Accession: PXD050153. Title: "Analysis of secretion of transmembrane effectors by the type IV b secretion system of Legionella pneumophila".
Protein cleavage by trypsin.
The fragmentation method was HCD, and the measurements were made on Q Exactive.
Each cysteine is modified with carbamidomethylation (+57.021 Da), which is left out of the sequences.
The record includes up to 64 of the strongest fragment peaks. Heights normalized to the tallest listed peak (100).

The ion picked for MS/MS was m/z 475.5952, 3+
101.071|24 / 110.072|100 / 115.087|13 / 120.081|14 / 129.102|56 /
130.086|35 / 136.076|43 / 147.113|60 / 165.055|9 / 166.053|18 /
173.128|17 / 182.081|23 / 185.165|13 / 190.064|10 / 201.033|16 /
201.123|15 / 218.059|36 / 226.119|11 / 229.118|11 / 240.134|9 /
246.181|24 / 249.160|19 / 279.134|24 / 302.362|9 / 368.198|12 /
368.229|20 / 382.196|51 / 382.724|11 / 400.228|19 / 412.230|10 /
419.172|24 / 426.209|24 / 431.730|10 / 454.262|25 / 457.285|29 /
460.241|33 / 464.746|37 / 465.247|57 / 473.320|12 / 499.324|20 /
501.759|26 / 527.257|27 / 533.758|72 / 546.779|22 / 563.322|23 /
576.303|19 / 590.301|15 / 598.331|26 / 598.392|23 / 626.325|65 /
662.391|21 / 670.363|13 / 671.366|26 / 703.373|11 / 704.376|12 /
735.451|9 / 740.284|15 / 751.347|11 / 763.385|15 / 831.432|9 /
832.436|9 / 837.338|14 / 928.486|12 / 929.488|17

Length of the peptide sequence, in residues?
It has 13 residues.

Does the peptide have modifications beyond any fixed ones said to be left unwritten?
Yes, the peptide is modified: oxidation on M10.

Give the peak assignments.
y1 +K at 147.11; y2 +V at 246.18; y5 +GM[+15.9949]I at 563.32; y6 +V at 662.39; y7 2+ +H at 400.23; b4 at 426.21; b5 +T at 527.26; b6 +V at 626.33; b7 +H at 763.39; b7 2+ at 382.20; b8 2+ +V at 431.73; b9 2+ +G at 460.24; b10 2+ +M[+15.9949] at 533.76; b11 2+ +I at 590.30; y1-H2O at 129.10; y1-NH3 at 130.09; y5-CH4SO at 499.32; y6-CH4SO at 598.39; y7-CH4SO at 735.45; y7-CH4SO 2+ at 368.23; a6 at 598.33; precursor-CH4SO 3+ at 454.26; imm(H) at 110.07

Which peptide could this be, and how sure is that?
RPGDTVHVGM[+15.9949]IVK
Est. probability: 0.99